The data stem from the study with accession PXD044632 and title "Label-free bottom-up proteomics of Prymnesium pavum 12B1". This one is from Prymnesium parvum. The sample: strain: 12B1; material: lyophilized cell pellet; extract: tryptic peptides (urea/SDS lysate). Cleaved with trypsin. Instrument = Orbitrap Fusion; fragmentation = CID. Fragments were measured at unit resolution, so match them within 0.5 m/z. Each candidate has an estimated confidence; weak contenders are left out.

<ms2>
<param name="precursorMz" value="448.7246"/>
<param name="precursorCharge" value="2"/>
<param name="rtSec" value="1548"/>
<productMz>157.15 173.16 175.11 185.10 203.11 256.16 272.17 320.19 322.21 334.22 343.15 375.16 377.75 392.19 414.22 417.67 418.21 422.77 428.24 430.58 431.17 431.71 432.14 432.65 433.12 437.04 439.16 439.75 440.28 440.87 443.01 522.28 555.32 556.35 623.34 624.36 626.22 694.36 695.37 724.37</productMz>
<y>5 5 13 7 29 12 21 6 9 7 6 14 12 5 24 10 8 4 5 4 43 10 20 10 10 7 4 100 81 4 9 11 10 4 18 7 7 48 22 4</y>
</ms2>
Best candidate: TTATAEFR, probability 0.99
Mass error: -5.9 ppm
Intensity explained: 49%
Cleavages seen: 4 of 7
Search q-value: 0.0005
Protein match: Molybdate-anion transporter (AB1Y20_003807, A0AB34J7B6)
Protein positions: 31-38
Species: Prymnesium parvum
Neutral mass: 895.435 Da
Order not shown by the fragments: A5-E6, F7-R8
Assigned peaks:
m/z 157.15: y1-H2O
m/z 175.11: y1 or a2
m/z 185.10: b2-H2O
m/z 203.11: b2
m/z 256.16: b3-H2O
m/z 322.21: y2
m/z 375.16: b4
m/z 418.21: a5
m/z 428.24: b5-H2O
m/z 439.75: p-H2O++
m/z 522.28: y4
m/z 623.34: y5
m/z 624.36: y5 M+1
m/z 694.36: y6
m/z 695.37: y6 M+1